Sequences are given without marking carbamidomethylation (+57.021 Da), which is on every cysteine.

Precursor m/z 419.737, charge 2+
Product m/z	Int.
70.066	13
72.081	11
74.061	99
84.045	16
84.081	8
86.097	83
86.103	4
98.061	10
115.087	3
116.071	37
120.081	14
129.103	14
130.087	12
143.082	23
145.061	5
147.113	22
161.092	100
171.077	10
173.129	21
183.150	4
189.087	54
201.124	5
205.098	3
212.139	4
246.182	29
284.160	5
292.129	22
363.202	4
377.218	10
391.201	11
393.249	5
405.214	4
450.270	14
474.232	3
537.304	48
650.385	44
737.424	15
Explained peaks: y1 +K 147.113 | y2 +V 246.182 | y3 +F 393.249 | y4 +G 450.270 | y5 +S 537.304 | y6 +L 650.385 | y7 +S 737.424 | b2 +TS 189.087 | y1-H2O 129.103 | y1-NH3 130.087 | b2-H2O 171.077 | b3-H2O 284.160 | a1 74.061 | a2 161.092 | internal-SG 145.061 | internal-SL-CO 173.129 | internal-SL 201.124 | internal-GF 205.098 | internal-SGF 292.129 | internal-SGFV 391.201 | internal-LSGF 405.214 | immonium V 72.081 | immonium K-NH3 84.081 | immonium L/I 86.097 | immonium F 120.081
Suggested sequence: TSLSGFVK
Confidence: 75%
Lower-ranked matches: TSISGFVK - 25%
Observed mass: 837.459 Da

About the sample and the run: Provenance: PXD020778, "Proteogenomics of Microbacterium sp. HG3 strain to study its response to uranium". Material from Microbacterium sp. was analysed. The study examines the proteome of Microbacterium sp. HG3 exposed to 10 µM uranyl nitrate compared with unexposed control cultures. Samples were taken 30 min, 4 h and 24 h after exposure, and spectra were searched against a protein database derived from the strain's complete genome. Experimental condition: strain: HG3. Digestion was done with trypsin. Measured on Q Exactive HF.